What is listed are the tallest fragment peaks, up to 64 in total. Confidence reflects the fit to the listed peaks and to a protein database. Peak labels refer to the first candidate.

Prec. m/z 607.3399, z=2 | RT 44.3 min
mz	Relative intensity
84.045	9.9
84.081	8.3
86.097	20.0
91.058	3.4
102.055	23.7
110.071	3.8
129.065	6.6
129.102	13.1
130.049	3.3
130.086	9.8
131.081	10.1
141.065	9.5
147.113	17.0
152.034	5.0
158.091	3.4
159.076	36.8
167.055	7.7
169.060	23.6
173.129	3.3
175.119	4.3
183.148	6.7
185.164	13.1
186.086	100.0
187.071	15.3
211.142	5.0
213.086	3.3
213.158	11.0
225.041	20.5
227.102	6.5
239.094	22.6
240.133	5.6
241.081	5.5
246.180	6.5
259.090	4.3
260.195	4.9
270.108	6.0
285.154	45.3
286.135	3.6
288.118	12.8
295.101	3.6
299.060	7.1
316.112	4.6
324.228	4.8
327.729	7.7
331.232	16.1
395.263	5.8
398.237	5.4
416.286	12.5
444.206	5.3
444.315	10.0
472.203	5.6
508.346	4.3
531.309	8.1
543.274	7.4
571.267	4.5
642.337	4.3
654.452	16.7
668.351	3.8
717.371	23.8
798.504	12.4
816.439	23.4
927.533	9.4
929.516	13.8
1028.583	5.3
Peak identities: 84.045 (immonium E-H2O) | 84.081 (immonium K-NH3) | 86.097 (immonium L/I) | 102.055 (immonium E) | 129.102 (y1-H2O) | 130.086 (y1-NH3) | 147.113 (y1) | 158.091 (a2) | 169.060 (b2-NH3) | 185.164 (internal VI-CO) | 186.086 (b2) | 187.071 (internal GE) | 213.158 (internal VI) | 246.180 (y2) | 285.154 (b3) | 398.237 (b4) | 416.286 (y4) | 531.309 (y5) | 642.337 (y6-H2O) | 717.371 (y7) | 816.439 (y8) | 929.516 (y9) | 1028.583 (y10)
Candidate: GQVIVGEDGLVK - 0.99
Mods: none
Calculated monoisotopic mass: 1212.6714 Da
Protein match: Cell shape determination protein CcmA (NITMOv2_4096, A0A0K2GHP5)
Neutral mass: 1212.665 Da
Probably co-isolated: TGEEGSPIIALK, 2+, precursor 607.83. Ions: 159.076 (b2) | 260.195 (y2) | 288.118 (b3) | 331.232 (y3) | 444.315 (y4) | 654.452 (y6) | 798.504 (y8)

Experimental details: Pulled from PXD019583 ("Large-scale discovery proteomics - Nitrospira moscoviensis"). The analysed material came from Nitrospira moscoviensis. The sample: run type: fraction series; strain: M-1; genome: NZ_CP011801.1; material: cells; medium: NOB mineral salts medium with nitrite; setting: membrane bioreactor, steady state; extract: soluble protein fraction, high pH reversed-phase fractionated; fraction: high pH fraction 2. The sample was digested using trypsin. Instrument = Q Exactive.